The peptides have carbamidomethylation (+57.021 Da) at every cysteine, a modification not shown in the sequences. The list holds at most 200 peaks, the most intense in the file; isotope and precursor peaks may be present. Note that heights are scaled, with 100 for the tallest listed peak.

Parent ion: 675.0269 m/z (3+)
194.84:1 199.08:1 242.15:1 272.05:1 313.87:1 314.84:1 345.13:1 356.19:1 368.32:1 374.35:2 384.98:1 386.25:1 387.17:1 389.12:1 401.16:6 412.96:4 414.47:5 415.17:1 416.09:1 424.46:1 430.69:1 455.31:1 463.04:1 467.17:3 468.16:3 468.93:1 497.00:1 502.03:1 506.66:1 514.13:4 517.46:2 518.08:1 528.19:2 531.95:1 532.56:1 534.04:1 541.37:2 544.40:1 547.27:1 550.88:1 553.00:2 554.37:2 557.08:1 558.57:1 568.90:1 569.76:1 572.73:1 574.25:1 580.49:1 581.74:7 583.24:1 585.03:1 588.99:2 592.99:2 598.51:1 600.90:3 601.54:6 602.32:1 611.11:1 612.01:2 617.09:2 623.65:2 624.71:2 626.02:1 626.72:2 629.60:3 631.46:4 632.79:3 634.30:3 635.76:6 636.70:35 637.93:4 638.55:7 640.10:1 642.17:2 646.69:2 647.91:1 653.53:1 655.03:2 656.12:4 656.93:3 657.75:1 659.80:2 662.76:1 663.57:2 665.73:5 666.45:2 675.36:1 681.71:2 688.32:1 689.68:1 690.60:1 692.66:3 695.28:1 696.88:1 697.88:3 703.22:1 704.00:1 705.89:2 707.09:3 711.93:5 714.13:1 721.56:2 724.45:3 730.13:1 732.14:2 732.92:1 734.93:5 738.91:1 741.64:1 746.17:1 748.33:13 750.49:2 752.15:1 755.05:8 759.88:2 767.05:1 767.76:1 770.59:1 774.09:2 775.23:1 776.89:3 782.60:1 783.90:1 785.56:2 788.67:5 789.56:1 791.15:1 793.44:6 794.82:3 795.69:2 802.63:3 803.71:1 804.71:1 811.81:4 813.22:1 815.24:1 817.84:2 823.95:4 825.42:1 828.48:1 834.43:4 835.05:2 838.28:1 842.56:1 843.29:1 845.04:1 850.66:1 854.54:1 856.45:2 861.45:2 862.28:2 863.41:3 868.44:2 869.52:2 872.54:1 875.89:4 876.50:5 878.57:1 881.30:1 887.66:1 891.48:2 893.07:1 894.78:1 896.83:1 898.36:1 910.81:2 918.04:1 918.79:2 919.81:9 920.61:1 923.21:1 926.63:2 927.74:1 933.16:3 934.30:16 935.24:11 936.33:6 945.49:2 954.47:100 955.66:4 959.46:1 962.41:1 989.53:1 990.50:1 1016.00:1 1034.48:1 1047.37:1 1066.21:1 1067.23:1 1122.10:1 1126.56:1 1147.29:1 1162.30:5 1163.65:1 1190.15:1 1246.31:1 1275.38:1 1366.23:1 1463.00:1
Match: LAGNDYTKLGEIFSLERP - 99%
Elemental formula: C91H143N23O29
Monoisotopic mass: 2022.0422 Da
Error: +8.2 ppm
Matched intensity: 38%
Bonds covered: 12 of 17
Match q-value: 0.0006
Taxon: Trichococcus patagoniensis
Neutral mass: 2022.059 Da
Ion assignments: 401.16 = y3 +ERP | 514.13 = y4 +L | 748.33 = y6 +FS | 776.89 = y13^2+ | 834.43 = y14^2+ +D | 919.81 = y16^2+ +GN | 634.30 = b6 | 863.41 = b8 +TK | 581.74 = b11^2+ +LGE | 638.55 = b12^2+ +I | 711.93 = b13^2+ +F | 811.81 = b15^2+ +SL | 876.50 = b16^2+ +E | 954.47 = b17^2+ +R | 636.70 = b17^3+

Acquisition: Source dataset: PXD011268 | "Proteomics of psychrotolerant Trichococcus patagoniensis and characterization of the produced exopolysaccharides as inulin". Species: Trichococcus patagoniensis. Experimental condition: strain: DSM 18806T; material: cells; treatment: growth at 0 °C; extract: French press lysate, in-gel tryptic digest; fraction: gel slice d. The proteins had been digested by trypsin. The peptide ions were fragmented by CID; the mass spectrometer was LTQ Orbitrap. MS2 resolution: low (0.5 m/z tolerance).